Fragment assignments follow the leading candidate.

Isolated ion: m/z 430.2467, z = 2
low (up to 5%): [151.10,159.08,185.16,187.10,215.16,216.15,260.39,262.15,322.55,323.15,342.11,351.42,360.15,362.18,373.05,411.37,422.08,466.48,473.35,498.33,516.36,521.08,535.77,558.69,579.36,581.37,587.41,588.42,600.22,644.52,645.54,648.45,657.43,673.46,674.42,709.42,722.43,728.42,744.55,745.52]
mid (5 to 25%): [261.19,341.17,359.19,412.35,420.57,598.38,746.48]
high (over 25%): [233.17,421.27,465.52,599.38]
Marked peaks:
y4 498.33
y5 +T 599.38
y6 +F 746.48
b2 +IF 261.19
b3 +T 362.18
b6 +FAE 709.42
y6-H2O 728.42
a2 233.17
p-H2O++ 421.27
y5 isotope 600.22
Best candidate: IFTFAEK[Label:2H(4)]
Conf.: very strong, 99%
Close rivals: -
Chemical formula: C42H58[2H]4N8O11 | Monoisotopic mass: 858.4789 Da | Precursor mass error: -0.1 ppm | Intensity explained: 59% | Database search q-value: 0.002 | Organism: Homo sapiens

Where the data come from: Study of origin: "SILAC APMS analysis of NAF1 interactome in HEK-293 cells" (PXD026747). Species sampled: Homo sapiens. Experimental condition: strain: Flp-In T-REx 293; material: cells; time: 3 h induction. Protease used: trypsin. Instrument = LTQ Orbitrap Elite. Fragment masses are of low resolution, good to about 0.5 m/z.